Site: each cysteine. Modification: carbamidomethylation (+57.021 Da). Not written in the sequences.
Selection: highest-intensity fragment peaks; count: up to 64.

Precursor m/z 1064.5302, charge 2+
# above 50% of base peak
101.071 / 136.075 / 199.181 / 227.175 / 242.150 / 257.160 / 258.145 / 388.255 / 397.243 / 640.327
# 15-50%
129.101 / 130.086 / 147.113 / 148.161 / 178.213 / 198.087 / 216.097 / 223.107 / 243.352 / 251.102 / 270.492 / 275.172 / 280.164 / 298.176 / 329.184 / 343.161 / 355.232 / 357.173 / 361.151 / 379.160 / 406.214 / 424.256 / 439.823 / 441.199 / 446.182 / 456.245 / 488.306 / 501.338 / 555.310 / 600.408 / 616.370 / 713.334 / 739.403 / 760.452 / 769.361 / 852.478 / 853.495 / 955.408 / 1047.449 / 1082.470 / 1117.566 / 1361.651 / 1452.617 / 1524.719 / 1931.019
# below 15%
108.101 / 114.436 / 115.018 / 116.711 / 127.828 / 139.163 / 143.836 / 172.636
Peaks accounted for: 101.07 imm. Q; 129.10 y_1-H2O; 130.09 y_1-NH3; 136.08 imm. Y; 147.11 y_1; 199.18 a_2; 227.18 b_2; 257.16 y_2-H2O; 258.15 y_2-NH3; 275.17 y_2; 329.18 LQS internal; 355.23 b_3; 361.15 QSY-H2O internal; 379.16 QSY internal; 388.26 y_3; 424.26 b_4-H2O; 446.18 WCV internal; 501.34 y_4; 600.41 y_5; 1117.57 y_9
Proposed sequence: ILQSYYDQGNWCVILQK, probability 99%
Mods: only the fixed ones
Elemental formula: C97H146N24O28S
Calculated mass: 2127.0459 Da
Error: -0.0 ppm
Bonds covered: 8 of 16
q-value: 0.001
Order not fixed by the main ion series: S4-Q8, G9-C12

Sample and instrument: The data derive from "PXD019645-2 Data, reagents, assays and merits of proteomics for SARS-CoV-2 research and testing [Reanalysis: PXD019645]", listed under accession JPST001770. For digestion, trypsin was used. Recorded on Orbitrap Fusion Lumos.